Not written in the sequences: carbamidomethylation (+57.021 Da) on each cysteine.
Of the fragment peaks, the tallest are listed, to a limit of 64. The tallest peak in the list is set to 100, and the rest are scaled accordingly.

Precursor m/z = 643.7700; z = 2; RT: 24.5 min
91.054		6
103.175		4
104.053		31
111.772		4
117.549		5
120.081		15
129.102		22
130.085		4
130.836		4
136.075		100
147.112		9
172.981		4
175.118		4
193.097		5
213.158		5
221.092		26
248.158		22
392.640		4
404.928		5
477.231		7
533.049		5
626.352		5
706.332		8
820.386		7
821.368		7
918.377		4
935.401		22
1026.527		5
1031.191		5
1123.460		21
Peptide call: YGMDNTQNDTK (confident)
PTMs: none | Calculated monoisotopic mass: 1285.5245 Da | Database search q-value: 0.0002 | Species: Saccharomyces cerevisiae | Neutral mass: 1285.525 Da | Stretches of unproven order: T6-Q7, N8-D9
Labelled peaks: Imm-M = 104.053, y1-18 = 129.102, y1-17 = 130.085, Imm-Y = 136.075, y1 = 147.112, a2 = 193.097, b2 = 221.092, y2 = 248.158, y4 = 477.231, y6 = 706.332, y7 = 820.386, y8-17 = 918.377, y8 = 935.401, y10 = 1123.460

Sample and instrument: Sample organism: Saccharomyces cerevisiae. The sample: strain: S288c (ATCC 204508); material: tryptic digest of whole cells with spiked-in protein digests; spike-in mixture: sample 1. Protease: trypsin. Setup: Q Exactive, HCD.